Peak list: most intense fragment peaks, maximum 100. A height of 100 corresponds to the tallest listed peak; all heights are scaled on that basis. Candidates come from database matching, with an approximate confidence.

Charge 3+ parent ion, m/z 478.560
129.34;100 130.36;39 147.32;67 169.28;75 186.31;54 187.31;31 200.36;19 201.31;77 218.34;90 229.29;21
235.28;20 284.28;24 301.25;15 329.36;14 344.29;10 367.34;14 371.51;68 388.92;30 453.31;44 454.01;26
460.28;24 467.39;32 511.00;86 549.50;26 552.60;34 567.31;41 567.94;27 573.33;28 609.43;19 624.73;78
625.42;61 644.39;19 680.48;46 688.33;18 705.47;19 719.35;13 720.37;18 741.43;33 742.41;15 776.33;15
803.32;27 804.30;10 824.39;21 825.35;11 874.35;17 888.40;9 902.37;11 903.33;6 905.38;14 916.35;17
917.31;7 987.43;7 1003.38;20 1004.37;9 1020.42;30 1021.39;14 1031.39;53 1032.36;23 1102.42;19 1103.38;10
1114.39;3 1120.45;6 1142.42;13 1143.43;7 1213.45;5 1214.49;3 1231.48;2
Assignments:
147.32	y(1) +K
218.34	y(2) +A
549.50	y(5) +AME
705.47	y(6) +R
388.92	y(7)++ +A
453.31	y(8)++ +E
511.00	y(9)++ +D
567.31	y(10)++ +L
624.73	y(11)++ +D
186.31	b(2) +GQ
301.25	b(3) +D
644.39	b(12)++
129.34	y(1)-H2O
200.36	y(2)-H2O
329.36	y(3)-H2O
169.28	b(2)-NH3
284.28	b(3)-NH3
Peptide: GQDLDEARAMEAK (99%)
Modified residues: none; Elemental formula: C57H96N18O23S; Calculated monoisotopic mass: 1432.6616 Da; Matched intensity: 43%; Backbone bonds with an ion: 9 of 12; Order not fixed by the main ion series: G1-Q2, A9-E11

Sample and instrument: Enzyme: trypsin. Instrument: Orbitrap Fusion; fragmentation: HCD. Low-resolution MS/MS; allow 0.5 m/z on fragment masses.